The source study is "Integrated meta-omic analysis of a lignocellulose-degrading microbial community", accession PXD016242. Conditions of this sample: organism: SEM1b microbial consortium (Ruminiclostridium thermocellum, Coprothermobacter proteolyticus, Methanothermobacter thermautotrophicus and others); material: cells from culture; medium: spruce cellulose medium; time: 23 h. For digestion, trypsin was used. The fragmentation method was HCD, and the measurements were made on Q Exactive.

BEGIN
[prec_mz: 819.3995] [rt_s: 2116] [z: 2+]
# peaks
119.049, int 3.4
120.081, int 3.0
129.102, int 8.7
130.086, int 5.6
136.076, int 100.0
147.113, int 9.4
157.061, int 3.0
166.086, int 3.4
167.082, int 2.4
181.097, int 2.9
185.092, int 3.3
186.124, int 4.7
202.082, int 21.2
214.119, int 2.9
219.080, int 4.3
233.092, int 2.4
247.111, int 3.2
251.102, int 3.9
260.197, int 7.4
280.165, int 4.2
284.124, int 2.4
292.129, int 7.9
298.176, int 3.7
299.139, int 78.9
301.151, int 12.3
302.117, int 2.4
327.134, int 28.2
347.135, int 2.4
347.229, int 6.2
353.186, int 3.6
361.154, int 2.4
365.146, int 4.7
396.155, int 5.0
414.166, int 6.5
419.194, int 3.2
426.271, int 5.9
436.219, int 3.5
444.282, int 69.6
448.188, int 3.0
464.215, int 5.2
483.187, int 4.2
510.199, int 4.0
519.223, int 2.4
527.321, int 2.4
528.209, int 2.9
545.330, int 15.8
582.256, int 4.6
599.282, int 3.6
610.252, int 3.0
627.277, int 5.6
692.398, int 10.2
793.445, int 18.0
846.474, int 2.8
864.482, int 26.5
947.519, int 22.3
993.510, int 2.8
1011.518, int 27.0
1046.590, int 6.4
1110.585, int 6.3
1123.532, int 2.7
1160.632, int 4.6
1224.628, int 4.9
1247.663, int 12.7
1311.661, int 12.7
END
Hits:
* YYSNVM[Oxidation]ATFTPSLK (confidence 99%)
Mods: oxidation on M6
Molecular formula: C75H112N16O23S
Share of listed intensity explained: 93%
What each peak is: 120.081 immonium F, 129.102 y1-H2O, 130.086 y1-NH3, 136.076 immonium Y, 147.113 y1, 167.082 PS-H2O internal, 185.092 PS internal, 186.124 NV-CO internal, 202.082 SN internal, 214.119 NV internal, 219.080 M[Oxidation]A internal, 233.092 YS-H2O internal, 247.111 VM[Oxidation] internal, 251.102 YS internal, 260.197 y2, 280.165 PSL-H2O internal, 298.176 PSL internal, 299.139 a2, 301.151 SNV internal, 327.134 b2, 347.135 YSN-H2O internal, 347.229 y3, 361.154 NVM[Oxidation] internal, 365.146 YSN internal, 396.155 b3-H2O, 414.166 b3, 419.194 VM[Oxidation]AT internal, 426.271 y4-H2O, 444.282 y4, 448.188 SNVM[Oxidation] internal, 464.215 YSNV internal, 510.199 b4-H2O, 527.321 y5-H2O, 528.209 b4, 545.330 y5, 599.282 a5, 610.252 b5-NH3, 627.277 b5, 692.398 y6, 793.445 y7, 846.474 y8-H2O, 864.482 y8, 947.519 y9-CH4SO, 993.510 y9-H2O, 1011.518 y9, 1046.590 y10-CH4SO, 1110.585 y10, 1160.632 y11-CH4SO, 1224.628 y11, 1247.663 y12-CH4SO, 1311.661 y12